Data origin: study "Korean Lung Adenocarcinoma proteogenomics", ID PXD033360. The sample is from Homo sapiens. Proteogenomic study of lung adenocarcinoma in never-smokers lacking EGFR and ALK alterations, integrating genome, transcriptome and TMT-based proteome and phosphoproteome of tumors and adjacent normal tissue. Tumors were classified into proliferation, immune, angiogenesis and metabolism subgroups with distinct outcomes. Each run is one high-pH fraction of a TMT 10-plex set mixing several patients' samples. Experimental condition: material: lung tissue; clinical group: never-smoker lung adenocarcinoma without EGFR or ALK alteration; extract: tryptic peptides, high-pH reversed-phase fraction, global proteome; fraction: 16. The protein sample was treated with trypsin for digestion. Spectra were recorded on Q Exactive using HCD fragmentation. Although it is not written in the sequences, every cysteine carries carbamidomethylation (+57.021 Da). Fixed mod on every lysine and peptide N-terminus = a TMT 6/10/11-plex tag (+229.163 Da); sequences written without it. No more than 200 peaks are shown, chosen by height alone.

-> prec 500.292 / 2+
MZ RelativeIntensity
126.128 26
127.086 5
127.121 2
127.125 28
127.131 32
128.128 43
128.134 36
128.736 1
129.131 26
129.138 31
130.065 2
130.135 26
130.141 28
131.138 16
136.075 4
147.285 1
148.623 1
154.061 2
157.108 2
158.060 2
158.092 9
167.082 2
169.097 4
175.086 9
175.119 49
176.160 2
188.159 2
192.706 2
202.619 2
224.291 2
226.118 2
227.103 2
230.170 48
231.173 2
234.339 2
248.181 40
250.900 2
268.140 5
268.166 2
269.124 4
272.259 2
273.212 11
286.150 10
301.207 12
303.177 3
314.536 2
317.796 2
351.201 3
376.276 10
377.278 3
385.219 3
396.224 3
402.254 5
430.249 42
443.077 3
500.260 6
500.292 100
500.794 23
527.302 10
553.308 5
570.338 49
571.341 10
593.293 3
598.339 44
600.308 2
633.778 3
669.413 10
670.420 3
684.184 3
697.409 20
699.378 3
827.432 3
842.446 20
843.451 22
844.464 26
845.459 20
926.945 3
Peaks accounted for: 500.292 -> prec 2+ | 175.119 -> y1 | 570.338 -> b4 | 230.170 -> cleaved tag | 598.339 -> y6 | 128.128 -> tag reporter | 430.249 -> y4 | 128.134 -> tag reporter | 127.131 -> tag reporter | 129.138 -> tag reporter | 127.125 -> tag reporter | 130.141 -> tag reporter | 129.131 -> tag reporter | 126.128 -> tag reporter | 130.135 -> tag reporter | 500.794 -> prec 2+ M+1 | 131.138 -> tag reporter | 301.207 -> b1 | 273.212 -> a1 | 527.302 -> y5 | 571.341 -> b4 M+1 | 158.092 -> y1-NH3 | 402.254 -> b2 | 169.097 -> int. AP | 699.378 -> y7 | 231.173 -> cleaved tag M+1 | 157.108 -> y1-H2O | 127.121 -> tag reporter
Likeliest peptide: ATAPASPR - 0.85
Modified residues: only the fixed ones
Chemical formula: C40[13C]4H75N12[15N]O13
Theoretical neutral mass: 998.5712 Da
Share of listed intensity explained: 71%
Cleavages seen: 5 of 7
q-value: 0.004
Protein's organism: Homo sapiens
Precursor neutral mass: 998.569 Da